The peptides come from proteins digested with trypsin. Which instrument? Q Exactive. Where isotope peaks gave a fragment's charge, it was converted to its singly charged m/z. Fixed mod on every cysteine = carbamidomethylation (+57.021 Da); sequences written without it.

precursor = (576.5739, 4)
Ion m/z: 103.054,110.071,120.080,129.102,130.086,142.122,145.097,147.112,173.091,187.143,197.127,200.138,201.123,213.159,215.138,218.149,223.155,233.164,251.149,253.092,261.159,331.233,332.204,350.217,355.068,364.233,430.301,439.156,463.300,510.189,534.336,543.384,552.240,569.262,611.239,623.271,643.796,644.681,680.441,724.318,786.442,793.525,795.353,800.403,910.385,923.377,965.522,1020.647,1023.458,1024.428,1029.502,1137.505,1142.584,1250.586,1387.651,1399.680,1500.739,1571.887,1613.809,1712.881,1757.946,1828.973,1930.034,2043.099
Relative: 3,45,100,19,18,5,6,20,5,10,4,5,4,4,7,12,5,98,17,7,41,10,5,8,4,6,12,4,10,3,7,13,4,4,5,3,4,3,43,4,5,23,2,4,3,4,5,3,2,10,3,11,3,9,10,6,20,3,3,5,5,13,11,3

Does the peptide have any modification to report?
No, there is none to report.

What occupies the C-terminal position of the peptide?
The residue is lysine (K).

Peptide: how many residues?
Number of residues: 21.

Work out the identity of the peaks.
y1+ (147.112), y2+ (218.149), y3+ (331.233), y4+ (430.301), y5+ (543.384), y6+ (680.441), y7+ (793.525), y9+ (1020.647), y14+ (1571.887), y14++ (786.442), y16+ (1757.946), y17+ (1828.973), y18+ (1930.034), y18++ (965.522), y19+ (2043.099), b2+ (261.159), y1-H2O+ (129.102), y1-NH3+ (130.086), y2-H2O+ (200.138), y2-NH3+ (201.123), a2+ (233.164), internal-TA-CO (145.097), internal-TA (173.091), internal-IT-CO (187.143), internal-IT-H2O (197.127), internal-LV (213.159), internal-IT (215.138), internal-IH-CO (223.155), internal-IH (251.149), internal-HD (253.092), internal-HLV (350.217), internal-IIH (364.233), internal-GEHD (439.156), internal-IHLV (463.300), immonium H (110.071), immonium F (120.080)

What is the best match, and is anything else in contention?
{"IFITAGEHDLADNIIHLVLAK": "almost certain"}

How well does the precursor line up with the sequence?
By calculation the m/z is 576.5744, which means an error of -0.9 ppm.

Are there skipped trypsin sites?
No missed cleavages.